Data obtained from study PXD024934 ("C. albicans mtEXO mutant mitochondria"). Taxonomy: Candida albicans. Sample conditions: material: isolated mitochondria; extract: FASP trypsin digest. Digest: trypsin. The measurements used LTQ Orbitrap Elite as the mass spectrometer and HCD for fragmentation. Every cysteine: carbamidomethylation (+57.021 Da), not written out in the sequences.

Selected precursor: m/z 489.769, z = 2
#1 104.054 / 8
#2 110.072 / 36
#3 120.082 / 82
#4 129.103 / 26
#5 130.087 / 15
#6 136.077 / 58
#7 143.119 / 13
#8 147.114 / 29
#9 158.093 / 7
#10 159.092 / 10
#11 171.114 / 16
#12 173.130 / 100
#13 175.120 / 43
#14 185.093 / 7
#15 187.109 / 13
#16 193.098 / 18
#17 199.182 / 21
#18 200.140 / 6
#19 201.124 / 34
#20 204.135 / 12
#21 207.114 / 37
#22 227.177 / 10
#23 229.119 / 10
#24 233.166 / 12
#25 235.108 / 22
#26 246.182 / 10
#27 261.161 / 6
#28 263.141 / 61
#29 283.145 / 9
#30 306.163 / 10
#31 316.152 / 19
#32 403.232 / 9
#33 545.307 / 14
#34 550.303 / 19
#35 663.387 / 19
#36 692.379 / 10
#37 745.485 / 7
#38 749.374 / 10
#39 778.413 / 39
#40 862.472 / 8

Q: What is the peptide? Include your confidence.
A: SLDLFIDR - 0.99

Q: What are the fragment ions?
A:
immonium F	120.08
y1-NH3	158.09
a2	173.13
y1	175.12
b2	201.12
int(LD)	229.12
int(LF-CO)	233.17
int(LF)	261.16
b3	316.15
y3	403.23
y4	550.30
y5	663.39
y6	778.41

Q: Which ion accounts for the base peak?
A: The signal at m/z 173.130 corresponds to a2, namely the first 2 residues (SL), charge 1+, minus CO.

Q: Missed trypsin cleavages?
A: None.

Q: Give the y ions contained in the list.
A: y1, y3, y4, y5 and y6.

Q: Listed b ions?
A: b2 and b3.